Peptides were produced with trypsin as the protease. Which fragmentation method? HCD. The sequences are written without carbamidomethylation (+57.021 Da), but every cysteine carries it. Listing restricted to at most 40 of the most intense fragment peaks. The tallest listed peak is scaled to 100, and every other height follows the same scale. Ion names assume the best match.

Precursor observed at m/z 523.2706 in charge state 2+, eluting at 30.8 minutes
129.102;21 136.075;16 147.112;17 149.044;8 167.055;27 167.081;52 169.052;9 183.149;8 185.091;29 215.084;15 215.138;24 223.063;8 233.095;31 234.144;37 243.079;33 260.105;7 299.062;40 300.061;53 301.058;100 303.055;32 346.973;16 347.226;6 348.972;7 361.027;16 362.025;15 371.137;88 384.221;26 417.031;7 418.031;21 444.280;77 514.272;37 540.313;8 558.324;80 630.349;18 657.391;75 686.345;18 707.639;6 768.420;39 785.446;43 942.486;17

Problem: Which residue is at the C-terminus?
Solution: Lysine, K.

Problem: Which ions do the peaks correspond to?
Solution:
- y1 +K, 147.112
- y2 +S, 234.144
- y3 +I, 347.226
- y4 +P, 444.280
- y5 +N, 558.324
- y6 +V, 657.391
- y7 +Q, 785.446
- y1-H2O, 129.102
- y5-H2O, 540.313
- y7-NH3, 768.420
- y7-H2O++, 384.221
- b2-H2O, 243.079
- b3-H2O, 371.137
- a2, 233.095
- MQ internal, 260.105

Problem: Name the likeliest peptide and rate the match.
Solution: EMQVNPISK
Conf.: secure

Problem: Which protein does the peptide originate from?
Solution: Rho-related BTB domain-containing protein 1 (RHOBTB1, O94844), residues 384 to 392.

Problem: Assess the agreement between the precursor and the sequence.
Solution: m/z calculated: 523.2710. Resulting error: -0.7 ppm.

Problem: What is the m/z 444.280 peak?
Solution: The m/z 444.280 peak is y4, meaning the last 4 residues (PISK), charge 1+.

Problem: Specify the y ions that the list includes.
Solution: y1, y2, y3, y4, y5, y6 and y7.